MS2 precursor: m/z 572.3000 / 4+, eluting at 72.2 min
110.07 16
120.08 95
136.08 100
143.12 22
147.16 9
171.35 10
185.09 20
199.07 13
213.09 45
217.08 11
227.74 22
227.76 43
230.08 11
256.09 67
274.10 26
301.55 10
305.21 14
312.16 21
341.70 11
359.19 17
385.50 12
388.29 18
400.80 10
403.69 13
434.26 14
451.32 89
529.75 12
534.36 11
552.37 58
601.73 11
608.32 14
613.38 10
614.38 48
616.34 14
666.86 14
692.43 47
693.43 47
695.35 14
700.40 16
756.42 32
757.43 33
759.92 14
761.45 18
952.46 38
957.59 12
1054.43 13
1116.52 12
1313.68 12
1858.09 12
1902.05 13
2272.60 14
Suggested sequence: [TMTpro]-ESSSEQYVPDVFYK[TMTpro] (firm)
Modifications: a TMTpro tag on the N-terminus and a TMTpro tag on K14; Formula: C92[13C]14H158N18[15N]4O33; From protein: Nuclear protein localization protein 4 homolog (NPLOC4, Q8TAT6); Organism: Homo sapiens; Observed mass: 2285.171 Da
Fragment annotation: 120.08 immonium F, 136.08 immonium Y, 305.21 cleaved tag, 312.16 int(VPD), 434.26 b1, 451.32 y1, 608.32 b3, 614.38 y2, 695.35 b4, 761.45 y3, 952.46 b6

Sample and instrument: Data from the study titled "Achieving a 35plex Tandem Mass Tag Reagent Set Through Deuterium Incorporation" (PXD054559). The sample originates from Homo sapiens. Experimental condition: material: cells. Proteolytic enzyme: trypsin. Tandem mass spectra were obtained by HCD.